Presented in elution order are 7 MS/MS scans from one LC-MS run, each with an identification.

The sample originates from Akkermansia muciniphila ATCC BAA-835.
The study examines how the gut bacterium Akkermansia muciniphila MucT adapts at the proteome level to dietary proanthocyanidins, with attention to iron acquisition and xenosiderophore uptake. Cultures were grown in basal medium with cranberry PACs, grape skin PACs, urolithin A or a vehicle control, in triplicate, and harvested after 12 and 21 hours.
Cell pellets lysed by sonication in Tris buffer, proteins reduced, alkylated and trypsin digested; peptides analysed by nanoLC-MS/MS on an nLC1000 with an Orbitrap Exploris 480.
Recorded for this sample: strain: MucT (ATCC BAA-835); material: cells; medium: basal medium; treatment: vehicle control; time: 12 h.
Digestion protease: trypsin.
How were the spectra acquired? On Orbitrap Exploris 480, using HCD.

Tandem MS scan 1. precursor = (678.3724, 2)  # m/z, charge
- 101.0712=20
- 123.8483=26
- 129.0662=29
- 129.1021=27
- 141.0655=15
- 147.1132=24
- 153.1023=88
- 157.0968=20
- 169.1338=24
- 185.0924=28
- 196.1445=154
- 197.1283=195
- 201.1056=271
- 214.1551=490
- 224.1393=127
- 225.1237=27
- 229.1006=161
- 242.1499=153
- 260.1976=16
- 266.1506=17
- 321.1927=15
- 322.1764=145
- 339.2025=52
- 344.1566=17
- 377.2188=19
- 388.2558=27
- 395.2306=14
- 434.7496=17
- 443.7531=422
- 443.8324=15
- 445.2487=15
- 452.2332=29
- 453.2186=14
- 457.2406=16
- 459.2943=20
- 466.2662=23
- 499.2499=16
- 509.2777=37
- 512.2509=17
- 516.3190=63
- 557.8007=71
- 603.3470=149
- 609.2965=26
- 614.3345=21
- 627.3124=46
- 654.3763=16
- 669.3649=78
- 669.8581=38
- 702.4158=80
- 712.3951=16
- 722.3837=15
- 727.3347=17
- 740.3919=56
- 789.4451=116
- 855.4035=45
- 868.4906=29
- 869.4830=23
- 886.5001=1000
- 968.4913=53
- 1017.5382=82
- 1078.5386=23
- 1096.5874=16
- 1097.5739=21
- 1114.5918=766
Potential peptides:
1. QLPMPSVSGAQIK (99%)
Bonds covered: 12 of 12; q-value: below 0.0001; Taxon: Akkermansia muciniphila; Order not fixed by the main ion series: none
Marked peaks:
- 101.0712=20 [a1]
- 123.8483=26 [?]
- 129.0662=29 [int(GA)]
- 129.1021=27 [y1-18]
- 141.0655=15 [?]
- 147.1132=24 [y1]
- 153.1023=88 [?]
- 157.0968=20 [int(PS-28)]
- 169.1338=24 [?]
- 185.0924=28 [int(PS)]
- 196.1445=154 [?]
- 197.1283=195 [?]
- 201.1056=271 [int(PM-28)]
- 214.1551=490 [a2]
- 224.1393=127 [b2-18]
- 225.1237=27 [b2-17]
- 229.1006=161 [int(PM)]
- 242.1499=153 [b2]
- 260.1976=16 [y2]
- 266.1506=17 [?]
- 321.1927=15 [b3-18]
- 322.1764=145 [b3-17]
- 339.2025=52 [b3]
- 344.1566=17 [int(SGAQ)]
- 377.2188=19 [?]
- 388.2558=27 [y3]
- 395.2306=14 [y8(2+)]
- 434.7496=17 [y9-18(2+)]
- 443.7531=422 [y9(2+)]
- 443.8324=15 [?]
- 445.2487=15 [?]
- 452.2332=29 [b4-18]
- 453.2186=14 [b4-17]
- 457.2406=16 [?]
- 459.2943=20 [y4]
- 466.2662=23 [?]
- 499.2499=16 [int(PSVSGA)]
- 509.2777=37 [y10(2+)]
- 512.2509=17 [int(PMPSV)]
- 516.3190=63 [y5]
- 557.8007=71 [y11(2+)]
- 603.3470=149 [y6]
- 609.2965=26 [?]
- 614.3345=21 [y12(2+)]
- 627.3124=46 [?]
- 654.3763=16 [?]
- 669.3649=78 [parent-18(2+)]
- 669.8581=38 [parent-17(2+)]
- 702.4158=80 [y7]
- 712.3951=16 [?]
- 722.3837=15 [?]
- 727.3347=17 [?]
- 740.3919=56 [?]
- 789.4451=116 [y8]
- 855.4035=45 [?]
- 868.4906=29 [y9-18]
- 869.4830=23 [y9-17]
- 886.5001=1000 [y9]
- 968.4913=53 [b10]
- 1017.5382=82 [y10]
- 1078.5386=23 [b11-18]
- 1096.5874=16 [y11-18]
- 1097.5739=21 [y11-17]
- 1114.5918=766 [y11]

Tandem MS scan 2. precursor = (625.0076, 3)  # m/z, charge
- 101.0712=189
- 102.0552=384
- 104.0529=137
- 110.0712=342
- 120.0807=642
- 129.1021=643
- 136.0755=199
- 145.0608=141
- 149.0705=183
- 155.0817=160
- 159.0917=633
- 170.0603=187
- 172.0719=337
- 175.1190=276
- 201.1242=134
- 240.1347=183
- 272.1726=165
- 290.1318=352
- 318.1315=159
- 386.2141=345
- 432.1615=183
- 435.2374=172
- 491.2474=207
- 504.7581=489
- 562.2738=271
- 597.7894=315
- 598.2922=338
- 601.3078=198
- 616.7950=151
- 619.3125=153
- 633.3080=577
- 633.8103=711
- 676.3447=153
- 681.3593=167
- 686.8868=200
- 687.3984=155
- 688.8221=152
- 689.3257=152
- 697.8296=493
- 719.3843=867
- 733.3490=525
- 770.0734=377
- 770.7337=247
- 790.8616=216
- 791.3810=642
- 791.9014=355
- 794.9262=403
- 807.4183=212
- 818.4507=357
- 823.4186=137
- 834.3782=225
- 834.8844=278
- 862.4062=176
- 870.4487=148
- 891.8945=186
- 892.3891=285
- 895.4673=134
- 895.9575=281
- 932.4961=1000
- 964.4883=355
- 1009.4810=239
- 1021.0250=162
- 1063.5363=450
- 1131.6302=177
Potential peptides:
1. GNISELQTQMNLIRQK (90%)
Bonds covered: 4 of 15; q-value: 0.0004; Taxon: Akkermansia muciniphila; Order not fixed by the main ion series: G1-N2, S4-E5, L6-Q7, T8-K16
Marked peaks:
- 101.0712=189 [immonium Q]
- 102.0552=384 [immonium E]
- 104.0529=137 [immonium M]
- 110.0712=342 [?]
- 120.0807=642 [?]
- 129.1021=643 [y1-18]
- 136.0755=199 [?]
- 145.0608=141 [?]
- 149.0705=183 [?]
- 155.0817=160 [?]
- 159.0917=633 [?]
- 170.0603=187 [?]
- 172.0719=337 [b2]
- 175.1190=276 [?]
- 201.1242=134 [?]
- 240.1347=183 [?]
- 272.1726=165 [?]
- 290.1318=352 [?]
- 318.1315=159 [?]
- 386.2141=345 [?]
- 432.1615=183 [?]
- 435.2374=172 [?]
- 491.2474=207 [?]
- 504.7581=489 [?]
- 562.2738=271 [?]
- 597.7894=315 [?]
- 598.2922=338 [?]
- 601.3078=198 [?]
- 616.7950=151 [?]
- 619.3125=153 [?]
- 633.3080=577 [?]
- 633.8103=711 [?]
- 676.3447=153 [?]
- 681.3593=167 [?]
- 686.8868=200 [y11(2+)]
- 687.3984=155 [?]
- 688.8221=152 [?]
- 689.3257=152 [?]
- 697.8296=493 [?]
- 719.3843=867 [?]
- 733.3490=525 [?]
- 770.0734=377 [?]
- 770.7337=247 [?]
- 790.8616=216 [?]
- 791.3810=642 [?]
- 791.9014=355 [?]
- 794.9262=403 [y13(2+)]
- 807.4183=212 [?]
- 818.4507=357 [?]
- 823.4186=137 [?]
- 834.3782=225 [?]
- 834.8844=278 [?]
- 862.4062=176 [?]
- 870.4487=148 [?]
- 891.8945=186 [?]
- 892.3891=285 [?]
- 895.4673=134 [?]
- 895.9575=281 [?]
- 932.4961=1000 [?]
- 964.4883=355 [?]
- 1009.4810=239 [?]
- 1021.0250=162 [?]
- 1063.5363=450 [?]
- 1131.6302=177 [y9]
Probably mixed in: WMNVGQVYPR/2 at m/z 625.31, with y1 175.1190, y2 272.1726, y3 435.2374, y6 719.3843, y7 818.4507, y8 932.4961, y9 1063.5363

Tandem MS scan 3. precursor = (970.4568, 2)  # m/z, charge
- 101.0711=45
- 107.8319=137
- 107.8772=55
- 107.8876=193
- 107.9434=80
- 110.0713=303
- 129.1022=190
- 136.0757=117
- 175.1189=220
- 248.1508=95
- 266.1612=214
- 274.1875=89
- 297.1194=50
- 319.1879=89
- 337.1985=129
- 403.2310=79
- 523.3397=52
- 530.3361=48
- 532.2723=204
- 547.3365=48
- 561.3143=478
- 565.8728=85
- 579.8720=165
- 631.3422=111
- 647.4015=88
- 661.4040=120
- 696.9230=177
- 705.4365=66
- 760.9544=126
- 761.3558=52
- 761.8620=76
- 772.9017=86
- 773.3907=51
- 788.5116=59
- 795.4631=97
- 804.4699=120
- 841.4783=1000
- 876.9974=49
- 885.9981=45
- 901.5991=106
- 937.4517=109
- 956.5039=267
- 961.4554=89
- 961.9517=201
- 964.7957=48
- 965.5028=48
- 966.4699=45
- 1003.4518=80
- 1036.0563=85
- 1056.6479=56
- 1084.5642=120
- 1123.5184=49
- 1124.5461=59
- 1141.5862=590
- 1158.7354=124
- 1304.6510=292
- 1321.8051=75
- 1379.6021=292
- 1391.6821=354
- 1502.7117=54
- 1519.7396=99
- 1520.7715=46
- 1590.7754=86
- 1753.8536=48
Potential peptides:
1. FAAERNQGEGFGDWSIR (90%)
Bonds covered: 5 of 16; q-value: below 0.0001; Taxon: Akkermansia muciniphila; Order not fixed by the main ion series: F1-E4, R5-Q7, G8-E9, G10-D13, W14-I16
Marked peaks:
- 101.0711=45 [immonium Q]
- 107.8319=137 [?]
- 107.8772=55 [?]
- 107.8876=193 [?]
- 107.9434=80 [?]
- 110.0713=303 [?]
- 129.1022=190 [?]
- 136.0757=117 [?]
- 175.1189=220 [y1]
- 248.1508=95 [?]
- 266.1612=214 [?]
- 274.1875=89 [?]
- 297.1194=50 [?]
- 319.1879=89 [?]
- 337.1985=129 [?]
- 403.2310=79 [?]
- 523.3397=52 [?]
- 530.3361=48 [?]
- 532.2723=204 [?]
- 547.3365=48 [?]
- 561.3143=478 [y4]
- 565.8728=85 [?]
- 579.8720=165 [?]
- 631.3422=111 [?]
- 647.4015=88 [?]
- 661.4040=120 [?]
- 696.9230=177 [?]
- 705.4365=66 [?]
- 760.9544=126 [?]
- 761.3558=52 [y13(2+)]
- 761.8620=76 [y13(2+) 13C]
- 772.9017=86 [?]
- 773.3907=51 [?]
- 788.5116=59 [?]
- 795.4631=97 [?]
- 804.4699=120 [?]
- 841.4783=1000 [?]
- 876.9974=49 [?]
- 885.9981=45 [?]
- 901.5991=106 [?]
- 937.4517=109 [y8]
- 956.5039=267 [?]
- 961.4554=89 [parent-18(2+)]
- 961.9517=201 [parent-17(2+)]
- 964.7957=48 [?]
- 965.5028=48 [?]
- 966.4699=45 [?]
- 1003.4518=80 [b9]
- 1036.0563=85 [?]
- 1056.6479=56 [?]
- 1084.5642=120 [?]
- 1123.5184=49 [y10]
- 1124.5461=59 [?]
- 1141.5862=590 [?]
- 1158.7354=124 [?]
- 1304.6510=292 [?]
- 1321.8051=75 [?]
- 1379.6021=292 [b13]
- 1391.6821=354 [?]
- 1502.7117=54 [?]
- 1519.7396=99 [?]
- 1520.7715=46 [?]
- 1590.7754=86 [?]
- 1753.8536=48 [?]
Probably mixed in: HKAPIKLITGVYAQSYGQDPLVEEVR/3 at m/z 971.20, with b2 266.1612, y2 274.1875, b3 337.1985, y3 403.2310, y4 532.2723, b5 547.3365, y5 631.3422, b7 788.5116, y7 841.4783, b8 901.5991, y8 956.5039, y9 1084.5642, y10 1141.5862, b11 1158.7354, y11 1304.6510, b12 1321.8051, y12 1391.6821, y13 1519.7396, y14 1590.7754

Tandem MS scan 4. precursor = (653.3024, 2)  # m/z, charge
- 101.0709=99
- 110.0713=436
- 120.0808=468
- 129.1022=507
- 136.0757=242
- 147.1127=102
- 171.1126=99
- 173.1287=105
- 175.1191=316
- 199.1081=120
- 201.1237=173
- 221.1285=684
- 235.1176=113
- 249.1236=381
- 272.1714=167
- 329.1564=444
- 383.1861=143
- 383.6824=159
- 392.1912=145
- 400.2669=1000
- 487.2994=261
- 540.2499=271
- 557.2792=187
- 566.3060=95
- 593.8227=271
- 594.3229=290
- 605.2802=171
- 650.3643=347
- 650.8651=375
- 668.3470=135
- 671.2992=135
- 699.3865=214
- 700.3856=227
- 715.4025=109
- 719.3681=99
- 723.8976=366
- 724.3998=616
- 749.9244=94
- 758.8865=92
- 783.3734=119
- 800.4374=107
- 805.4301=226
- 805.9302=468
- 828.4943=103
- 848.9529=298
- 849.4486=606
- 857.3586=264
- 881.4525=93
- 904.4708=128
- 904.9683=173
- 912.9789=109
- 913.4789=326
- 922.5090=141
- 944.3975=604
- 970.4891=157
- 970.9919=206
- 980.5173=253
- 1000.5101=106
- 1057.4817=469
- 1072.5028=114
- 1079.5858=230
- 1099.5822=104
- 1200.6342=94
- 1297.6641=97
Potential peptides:
1. TFLSGEAMYMR (99%)
Bonds covered: 5 of 10; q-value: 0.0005; Taxon: Akkermansia muciniphila; Order not fixed by the main ion series: T1-F2, G5-E6, A7-M10
Marked peaks:
- 101.0709=99 [?]
- 110.0713=436 [?]
- 120.0808=468 [immonium F]
- 129.1022=507 [?]
- 136.0757=242 [immonium Y]
- 147.1127=102 [?]
- 171.1126=99 [?]
- 173.1287=105 [?]
- 175.1191=316 [y1]
- 199.1081=120 [?]
- 201.1237=173 [?]
- 221.1285=684 [a2]
- 235.1176=113 [?]
- 249.1236=381 [b2]
- 272.1714=167 [?]
- 329.1564=444 [?]
- 383.1861=143 [?]
- 383.6824=159 [?]
- 392.1912=145 [?]
- 400.2669=1000 [?]
- 487.2994=261 [?]
- 540.2499=271 [?]
- 557.2792=187 [?]
- 566.3060=95 [?]
- 593.8227=271 [?]
- 594.3229=290 [?]
- 605.2802=171 [?]
- 650.3643=347 [?]
- 650.8651=375 [?]
- 668.3470=135 [?]
- 671.2992=135 [y5]
- 699.3865=214 [?]
- 700.3856=227 [?]
- 715.4025=109 [?]
- 719.3681=99 [?]
- 723.8976=366 [?]
- 724.3998=616 [?]
- 749.9244=94 [?]
- 758.8865=92 [?]
- 783.3734=119 [?]
- 800.4374=107 [?]
- 805.4301=226 [?]
- 805.9302=468 [?]
- 828.4943=103 [?]
- 848.9529=298 [?]
- 849.4486=606 [?]
- 857.3586=264 [y7]
- 881.4525=93 [?]
- 904.4708=128 [?]
- 904.9683=173 [?]
- 912.9789=109 [?]
- 913.4789=326 [?]
- 922.5090=141 [?]
- 944.3975=604 [y8]
- 970.4891=157 [?]
- 970.9919=206 [?]
- 980.5173=253 [?]
- 1000.5101=106 [?]
- 1057.4817=469 [y9]
- 1072.5028=114 [?]
- 1079.5858=230 [?]
- 1099.5822=104 [?]
- 1200.6342=94 [?]
- 1297.6641=97 [?]
Probably mixed in: GRDPNKDQSYFLSLMRPDQIAR/4 at m/z 652.58, with b3 329.1564, y4 487.2994, b5 540.2499, b6 668.3470, b7 783.3734

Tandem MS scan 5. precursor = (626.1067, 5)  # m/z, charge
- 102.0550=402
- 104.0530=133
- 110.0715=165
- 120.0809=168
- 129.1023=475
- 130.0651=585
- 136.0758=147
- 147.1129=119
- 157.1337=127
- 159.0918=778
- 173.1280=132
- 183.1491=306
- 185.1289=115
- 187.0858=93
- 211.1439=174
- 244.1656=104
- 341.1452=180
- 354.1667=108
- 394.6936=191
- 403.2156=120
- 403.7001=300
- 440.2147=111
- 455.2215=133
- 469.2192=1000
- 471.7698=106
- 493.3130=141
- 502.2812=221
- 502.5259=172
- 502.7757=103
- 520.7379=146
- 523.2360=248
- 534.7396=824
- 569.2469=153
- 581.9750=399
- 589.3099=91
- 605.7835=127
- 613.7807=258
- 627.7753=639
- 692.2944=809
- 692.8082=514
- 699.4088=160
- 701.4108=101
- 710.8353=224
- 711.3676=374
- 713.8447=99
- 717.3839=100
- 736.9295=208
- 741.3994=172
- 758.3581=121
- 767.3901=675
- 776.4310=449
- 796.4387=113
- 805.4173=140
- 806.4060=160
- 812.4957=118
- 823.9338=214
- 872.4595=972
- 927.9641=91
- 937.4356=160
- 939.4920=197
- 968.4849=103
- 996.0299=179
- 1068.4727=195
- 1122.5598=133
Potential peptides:
1. DRNHPSVMMWEPILNETHYPADFAKK (99%)
Bonds covered: 14 of 25; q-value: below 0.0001; Taxon: Akkermansia muciniphila; Order not fixed by the main ion series: D1-H4, P5-S6, L14-E16, T17-H18, P20-D22, F23-K25
Marked peaks:
- 102.0550=402 [immonium E]
- 104.0530=133 [immonium M]
- 110.0715=165 [immonium H]
- 120.0809=168 [immonium F]
- 129.1023=475 [y1-18]
- 130.0651=585 [?]
- 136.0758=147 [immonium Y]
- 147.1129=119 [y1]
- 157.1337=127 [?]
- 159.0918=778 [immonium W]
- 173.1280=132 [?]
- 183.1491=306 [int(PI-28)]
- 185.1289=115 [?]
- 187.0858=93 [?]
- 211.1439=174 [int(PI)]
- 244.1656=104 [?]
- 341.1452=180 [?]
- 354.1667=108 [b6(2+)]
- 394.6936=191 [b7-18(2+)]
- 403.2156=120 [?]
- 403.7001=300 [b7(2+)]
- 440.2147=111 [?]
- 455.2215=133 [?]
- 469.2192=1000 [b8(2+)]
- 471.7698=106 [?]
- 493.3130=141 [y4]
- 502.2812=221 [?]
- 502.5259=172 [?]
- 502.7757=103 [?]
- 520.7379=146 [?]
- 523.2360=248 [b4]
- 534.7396=824 [b9(2+)]
- 569.2469=153 [?]
- 581.9750=399 [y15(3+)]
- 589.3099=91 [y10(2+)]
- 605.7835=127 [?]
- 613.7807=258 [?]
- 627.7753=639 [b10(2+)]
- 692.2944=809 [b11(2+)]
- 692.8082=514 [?]
- 699.4088=160 [?]
- 701.4108=101 [?]
- 710.8353=224 [?]
- 711.3676=374 [?]
- 713.8447=99 [?]
- 717.3839=100 [?]
- 736.9295=208 [?]
- 741.3994=172 [?]
- 758.3581=121 [?]
- 767.3901=675 [y13(2+)]
- 776.4310=449 [y7]
- 796.4387=113 [?]
- 805.4173=140 [?]
- 806.4060=160 [?]
- 812.4957=118 [?]
- 823.9338=214 [y14(2+)]
- 872.4595=972 [y15(2+)]
- 927.9641=91 [y16-18(2+)]
- 937.4356=160 [b8]
- 939.4920=197 [y8]
- 968.4849=103 [?]
- 996.0299=179 [?]
- 1068.4727=195 [b9]
- 1122.5598=133 [?]

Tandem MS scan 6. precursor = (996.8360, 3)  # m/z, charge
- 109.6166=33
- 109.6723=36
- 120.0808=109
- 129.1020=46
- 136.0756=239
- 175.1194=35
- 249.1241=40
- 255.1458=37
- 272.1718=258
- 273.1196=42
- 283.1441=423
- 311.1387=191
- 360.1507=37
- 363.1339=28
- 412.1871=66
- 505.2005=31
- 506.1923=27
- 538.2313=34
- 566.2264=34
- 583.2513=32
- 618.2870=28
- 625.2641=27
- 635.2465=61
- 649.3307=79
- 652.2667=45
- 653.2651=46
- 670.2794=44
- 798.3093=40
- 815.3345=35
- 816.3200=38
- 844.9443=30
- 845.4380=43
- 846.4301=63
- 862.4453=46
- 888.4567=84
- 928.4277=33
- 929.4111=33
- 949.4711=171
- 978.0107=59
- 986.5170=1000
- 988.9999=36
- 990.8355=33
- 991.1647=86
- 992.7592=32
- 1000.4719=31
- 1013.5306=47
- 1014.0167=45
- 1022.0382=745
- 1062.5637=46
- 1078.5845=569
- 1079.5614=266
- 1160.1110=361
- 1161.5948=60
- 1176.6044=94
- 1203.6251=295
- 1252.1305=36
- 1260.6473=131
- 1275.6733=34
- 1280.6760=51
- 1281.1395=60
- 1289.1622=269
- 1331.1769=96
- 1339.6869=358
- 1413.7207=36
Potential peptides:
1. YFTGNSYLAPVSREQVNISNVTFEPR (99%)
Bonds covered: 18 of 25; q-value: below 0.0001; Taxon: Akkermansia muciniphila; Order not fixed by the main ion series: Y1-F2, P10-V11, R13-Q15, N20-V21, T22-E24
Marked peaks:
- 109.6166=33 [?]
- 109.6723=36 [?]
- 120.0808=109 [immonium F]
- 129.1020=46 [?]
- 136.0756=239 [immonium Y]
- 175.1194=35 [y1]
- 249.1241=40 [int(FT)]
- 255.1458=37 [y2-17]
- 272.1718=258 [y2]
- 273.1196=42 [int(TGN)]
- 283.1441=423 [a2]
- 311.1387=191 [b2]
- 360.1507=37 [int(TGNS)]
- 363.1339=28 [?]
- 412.1871=66 [b3]
- 505.2005=31 [?]
- 506.1923=27 [?]
- 538.2313=34 [?]
- 566.2264=34 [b5-17]
- 583.2513=32 [b5]
- 618.2870=28 [?]
- 625.2641=27 [?]
- 635.2465=61 [?]
- 649.3307=79 [y5]
- 652.2667=45 [b6-18]
- 653.2651=46 [b6-17]
- 670.2794=44 [b6]
- 798.3093=40 [?]
- 815.3345=35 [b7-18]
- 816.3200=38 [b7-17]
- 844.9443=30 [y14(2+)]
- 845.4380=43 [?]
- 846.4301=63 [?]
- 862.4453=46 [y7]
- 888.4567=84 [y15(2+)]
- 928.4277=33 [b8-18]
- 929.4111=33 [b8-17]
- 949.4711=171 [y8]
- 978.0107=59 [y17-17(2+)]
- 986.5170=1000 [y17(2+)]
- 988.9999=36 [?]
- 990.8355=33 [parent-18(3+)]
- 991.1647=86 [parent-17(3+)]
- 992.7592=32 [?]
- 1000.4719=31 [?]
- 1013.5306=47 [y18-17(2+)]
- 1014.0167=45 [?]
- 1022.0382=745 [y18(2+)]
- 1062.5637=46 [y9]
- 1078.5845=569 [y19(2+)]
- 1079.5614=266 [?]
- 1160.1110=361 [y20(2+)]
- 1161.5948=60 [?]
- 1176.6044=94 [y10]
- 1203.6251=295 [y21(2+)]
- 1252.1305=36 [y22-17(2+)]
- 1260.6473=131 [y22(2+)]
- 1275.6733=34 [y11]
- 1280.6760=51 [?]
- 1281.1395=60 [?]
- 1289.1622=269 [y23(2+)]
- 1331.1769=96 [y24-17(2+)]
- 1339.6869=358 [y24(2+)]
- 1413.7207=36 [?]

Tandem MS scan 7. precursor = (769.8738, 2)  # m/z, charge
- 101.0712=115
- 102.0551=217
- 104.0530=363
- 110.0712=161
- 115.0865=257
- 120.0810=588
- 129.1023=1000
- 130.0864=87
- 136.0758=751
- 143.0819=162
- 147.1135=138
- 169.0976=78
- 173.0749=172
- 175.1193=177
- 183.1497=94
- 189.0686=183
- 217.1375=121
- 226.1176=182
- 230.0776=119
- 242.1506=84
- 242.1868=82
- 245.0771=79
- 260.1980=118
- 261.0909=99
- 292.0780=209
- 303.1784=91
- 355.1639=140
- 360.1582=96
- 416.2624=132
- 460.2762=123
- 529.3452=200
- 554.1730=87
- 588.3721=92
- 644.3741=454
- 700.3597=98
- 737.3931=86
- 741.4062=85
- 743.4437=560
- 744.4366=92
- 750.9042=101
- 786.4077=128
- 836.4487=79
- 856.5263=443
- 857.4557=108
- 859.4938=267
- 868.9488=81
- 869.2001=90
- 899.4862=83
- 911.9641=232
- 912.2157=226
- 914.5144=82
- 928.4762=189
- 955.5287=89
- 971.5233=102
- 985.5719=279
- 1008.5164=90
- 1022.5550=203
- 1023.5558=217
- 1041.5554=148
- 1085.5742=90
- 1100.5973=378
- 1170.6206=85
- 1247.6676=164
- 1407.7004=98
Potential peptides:
1. MGCFDELVDLLQR (99%)
Bonds covered: 12 of 12; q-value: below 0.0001; Taxon: Akkermansia muciniphila; Order not fixed by the main ion series: none
Marked peaks:
- 101.0712=115 [immonium Q]
- 102.0551=217 [immonium E]
- 104.0530=363 [immonium M]
- 110.0712=161 [?]
- 115.0865=257 [?]
- 120.0810=588 [immonium F]
- 129.1023=1000 [?]
- 130.0864=87 [?]
- 136.0758=751 [?]
- 143.0819=162 [?]
- 147.1135=138 [?]
- 169.0976=78 [?]
- 173.0749=172 [?]
- 175.1193=177 [y1]
- 183.1497=94 [?]
- 189.0686=183 [b2]
- 217.1375=121 [?]
- 226.1176=182 [?]
- 230.0776=119 [?]
- 242.1506=84 [?]
- 242.1868=82 [?]
- 245.0771=79 [?]
- 260.1980=118 [?]
- 261.0909=99 [?]
- 292.0780=209 [b3]
- 303.1784=91 [y2]
- 355.1639=140 [?]
- 360.1582=96 [?]
- 416.2624=132 [y3]
- 460.2762=123 [?]
- 529.3452=200 [y4]
- 554.1730=87 [b5]
- 588.3721=92 [?]
- 644.3741=454 [y5]
- 700.3597=98 [?]
- 737.3931=86 [?]
- 741.4062=85 [?]
- 743.4437=560 [y6]
- 744.4366=92 [?]
- 750.9042=101 [?]
- 786.4077=128 [?]
- 836.4487=79 [?]
- 856.5263=443 [y7]
- 857.4557=108 [?]
- 859.4938=267 [?]
- 868.9488=81 [?]
- 869.2001=90 [?]
- 899.4862=83 [?]
- 911.9641=232 [?]
- 912.2157=226 [?]
- 914.5144=82 [?]
- 928.4762=189 [?]
- 955.5287=89 [?]
- 971.5233=102 [?]
- 985.5719=279 [y8]
- 1008.5164=90 [?]
- 1022.5550=203 [?]
- 1023.5558=217 [?]
- 1041.5554=148 [?]
- 1085.5742=90 [?]
- 1100.5973=378 [y9]
- 1170.6206=85 [?]
- 1247.6676=164 [y10]
- 1407.7004=98 [y12]
Probably mixed in: AATDEAKVAALMEVLKLAPQEYVDNFYGDVKAEIK/5 at m/z 768.80, with b2 143.0819, y1 147.1135, y2 260.1980, y4 460.2762, y5 588.3721, y8 859.4938, b10 928.4762, y9 1022.5550, b11 1041.5554